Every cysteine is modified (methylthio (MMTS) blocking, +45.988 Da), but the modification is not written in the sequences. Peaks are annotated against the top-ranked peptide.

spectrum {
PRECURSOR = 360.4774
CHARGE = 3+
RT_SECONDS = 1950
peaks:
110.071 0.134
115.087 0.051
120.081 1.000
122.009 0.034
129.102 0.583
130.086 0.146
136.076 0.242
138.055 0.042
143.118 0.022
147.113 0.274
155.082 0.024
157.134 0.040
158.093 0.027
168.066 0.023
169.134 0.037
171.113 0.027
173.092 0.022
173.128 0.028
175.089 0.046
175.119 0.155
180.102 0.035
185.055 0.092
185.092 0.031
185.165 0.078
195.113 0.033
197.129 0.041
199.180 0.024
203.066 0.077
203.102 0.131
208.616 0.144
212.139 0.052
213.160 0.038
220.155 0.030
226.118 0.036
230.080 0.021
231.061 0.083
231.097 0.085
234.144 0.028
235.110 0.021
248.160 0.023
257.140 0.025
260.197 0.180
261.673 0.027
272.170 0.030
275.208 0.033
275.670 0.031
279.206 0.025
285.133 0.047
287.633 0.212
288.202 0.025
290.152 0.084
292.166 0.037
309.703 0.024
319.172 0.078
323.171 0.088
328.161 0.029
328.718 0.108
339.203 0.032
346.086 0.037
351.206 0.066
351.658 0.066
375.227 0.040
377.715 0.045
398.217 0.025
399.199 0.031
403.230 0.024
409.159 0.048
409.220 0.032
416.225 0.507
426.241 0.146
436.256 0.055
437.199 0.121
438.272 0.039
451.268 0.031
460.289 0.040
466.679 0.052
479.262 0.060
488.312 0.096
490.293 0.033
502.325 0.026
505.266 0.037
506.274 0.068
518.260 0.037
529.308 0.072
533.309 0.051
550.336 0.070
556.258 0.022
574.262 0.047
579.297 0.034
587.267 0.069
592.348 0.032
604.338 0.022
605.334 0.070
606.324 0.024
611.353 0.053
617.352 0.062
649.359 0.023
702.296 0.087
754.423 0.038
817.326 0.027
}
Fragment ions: 147.113: y1 | 275.208: y2 | 438.272: y3 | 587.267: y4 | 702.296: y5 | 817.326: y6 | 409.159: y6++ | 466.679: y7++ | 129.102: y1-H2O | 130.086: y1-NH3 | 235.110: a2 | 346.086: internal DDD | 120.081: imm(F) | 136.076: imm(Y)
Peptide: FDDDCYKK
How sure: 0.99
Calculated monoisotopic mass: 1078.4100 Da
Precursor mass error: +0.4 ppm
Intensity explained: 34%
Bond coverage: 7 of 7
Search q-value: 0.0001
Protein: Cytochrome P450 3A18 (Cyp3a18, Q64581)
Location: 60-67
Measured neutral mass: 1078.410 Da

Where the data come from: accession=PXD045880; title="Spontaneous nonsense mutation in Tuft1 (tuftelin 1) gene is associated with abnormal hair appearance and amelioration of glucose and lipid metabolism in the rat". The biological source of the sample is Rattus norvegicus. Sample conditions: strain: BXH6 recombinant inbred; material: liver; genotype: wild type. Proteins were proteolysed with trypsin. Run on Orbitrap Exploris 480, fragmented with HCD.